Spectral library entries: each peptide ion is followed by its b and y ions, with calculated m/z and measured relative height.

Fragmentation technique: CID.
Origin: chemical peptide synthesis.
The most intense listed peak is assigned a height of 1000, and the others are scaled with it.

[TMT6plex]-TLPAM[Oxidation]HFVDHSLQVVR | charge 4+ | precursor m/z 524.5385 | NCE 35
peak 175.119 I=95 [y(1)];
peak 274.187 I=48 [y(2)];
peak 351.219 I=48 [y(6)^2];
peak 373.256 I=286 [y(3)];
peak 419.748 I=190 [y(7)^2];
peak 444.302 I=476 [b(2)];
peak 446.242 I=190 [y(11)^3];
peak 448.747 I=428 [b(6)^2];
peak 465.574 I=571 [b(10)^3];
peak 477.262 I=143 [y(8)^2];
peak 494.585 I=810 [b(11)^3];
peak 501.314 I=1000 [y(4)];
peak 532.280 I=48 [b(12)^3];
peak 541.355 I=48 [b(3)];
peak 551.284 I=95 [y(14)^3];
peak 571.815 I=95 [b(8)^2];
peak 574.966 I=333 [b(13)^3];
peak 600.330 I=571 [y(10)^2];
peak 607.989 I=95 [b(14)^3];
peak 612.392 I=524 [b(4)];
peak 614.398 I=381 [y(5)];
peak 629.329 I=810 [b(9)^2];
peak 668.860 I=619 [y(11)^2];
peak 697.858 I=333 [b(10)^2];
peak 701.430 I=381 [y(6)];
peak 741.374 I=95 [b(11)^2];
peak 742.377 I=143 [y(12)^2];
peak 759.427 I=238 [b(5)]

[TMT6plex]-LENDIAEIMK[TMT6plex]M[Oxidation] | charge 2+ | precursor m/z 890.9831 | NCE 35
peak 472.297 I=143 [b(2)];
peak 701.367 I=1000 [b(4)];
peak 808.460 I=714 [b(10)^2];
peak 814.451 I=428 [b(5)];
peak 1014.531 I=286 [b(7)];
peak 1080.599 I=428 [y(7)];
peak 1127.615 I=286 [b(8)];
peak 1258.655 I=143 [b(9)]

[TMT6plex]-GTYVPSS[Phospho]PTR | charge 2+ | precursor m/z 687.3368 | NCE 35
peak 276.167 I=10 [y(2)];
peak 287.192 I=30 [b(1)];
peak 373.219 I=850 [y(3)];
peak 388.239 I=60 [b(2)];
peak 540.218 I=30 [y(4)];
peak 551.303 I=220 [b(3)];
peak 627.250 I=70 [y(5)];
peak 650.371 I=1000 [b(4)];
peak 724.303 I=350 [y(6)];
peak 747.424 I=30 [b(5)];
peak 823.371 I=70 [y(7)];
peak 834.456 I=50 [b(6)];
peak 986.434 I=30 [y(8)];
peak 1001.454 I=20 [b(7)];
peak 1087.482 I=20 [y(9)];
peak 1199.555 I=20 [b(9)]

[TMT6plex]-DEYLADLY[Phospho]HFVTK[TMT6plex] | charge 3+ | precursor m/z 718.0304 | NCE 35
peak 345.197 I=125 [b(1)];
peak 376.276 I=1000 [y(1)];
peak 430.763 I=321 [y(5)^2];
peak 474.240 I=232 [b(2)];
peak 477.323 I=589 [y(2)];
peak 552.278 I=107 [y(6)^2];
peak 576.392 I=875 [y(3)];
peak 608.820 I=518 [y(7)^2];
peak 637.303 I=250 [b(3)];
peak 666.334 I=518 [y(8)^2];
peak 701.852 I=929 [y(9)^2];
peak 723.460 I=304 [y(4)];
peak 750.387 I=232 [b(4)];
peak 758.394 I=89 [y(10)^2];
peak 788.850 I=661 [b(10)^2];
peak 821.424 I=232 [b(5)];
peak 838.384 I=429 [b(11)^2];
peak 839.926 I=143 [y(11)^2];
peak 860.519 I=250 [y(5)];
peak 888.908 I=107 [b(12)^2];
peak 904.447 I=179 [y(12)^2];
peak 936.451 I=607 [b(6)];
peak 1049.535 I=196 [b(7)];
peak 1103.549 I=36 [y(6)];
peak 1292.565 I=321 [b(8)]

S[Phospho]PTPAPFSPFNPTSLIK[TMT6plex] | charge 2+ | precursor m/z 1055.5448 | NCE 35
peak 366.106 I=20 [b(3)];
peak 376.276 I=180 [y(1)];
peak 463.159 I=10 [b(4)];
peak 489.360 I=190 [y(2)];
peak 534.196 I=40 [b(5)];
peak 574.847 I=20 [y(8)^2];
peak 602.444 I=90 [y(3)];
peak 623.374 I=20 [y(9)^2];
peak 631.249 I=20 [b(6)];
peak 666.890 I=40 [y(10)^2];
peak 689.476 I=30 [y(4)];
peak 740.424 I=30 [y(11)^2];
peak 778.317 I=40 [b(7)];
peak 788.950 I=150 [y(12)^2];
peak 790.524 I=60 [y(5)];
peak 824.469 I=50 [y(13)^2];
peak 865.349 I=60 [b(8)];
peak 872.995 I=550 [y(14)^2];
peak 887.576 I=260 [y(6)];
peak 923.519 I=130 [y(15)^2];
peak 962.402 I=1000 [b(9)];
peak 972.046 I=80 [y(16)^2];
peak 1001.619 I=320 [y(7)];
peak 1109.470 I=40 [b(10)];
peak 1148.688 I=30 [y(8)];
peak 1223.513 I=50 [b(11)];
peak 1245.740 I=280 [y(9)];
peak 1320.566 I=20 [b(12)];
peak 1332.772 I=150 [y(10)];
peak 1421.614 I=10 [b(13)];
peak 1479.841 I=20 [y(11)];
peak 1508.646 I=10 [b(14)];
peak 1576.894 I=170 [y(12)];
peak 1621.730 I=60 [b(15)];
peak 1647.931 I=10 [y(13)];
peak 1734.814 I=50 [b(16)];
peak 1744.984 I=20 [y(14)]

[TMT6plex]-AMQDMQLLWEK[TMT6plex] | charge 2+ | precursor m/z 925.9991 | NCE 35
peak 301.207 I=110 [b(1)];
peak 376.276 I=410 [y(1)];
peak 432.248 I=130 [b(2)];
peak 505.318 I=310 [y(2)];
peak 560.306 I=160 [b(3)];
peak 675.333 I=1000 [b(4)];
peak 691.398 I=680 [y(3)];
peak 804.482 I=390 [y(4)];
peak 806.374 I=220 [b(5)];
peak 934.432 I=280 [b(6)];
peak 1045.624 I=150 [y(6)];
peak 1047.516 I=450 [b(7)];
peak 1160.600 I=520 [b(8)];
peak 1176.665 I=640 [y(7)];
peak 1291.692 I=130 [y(8)];
peak 1346.680 I=140 [b(9)];
peak 1419.750 I=90 [y(9)];
peak 1475.722 I=170 [b(10)];
peak 1550.791 I=100 [y(10)]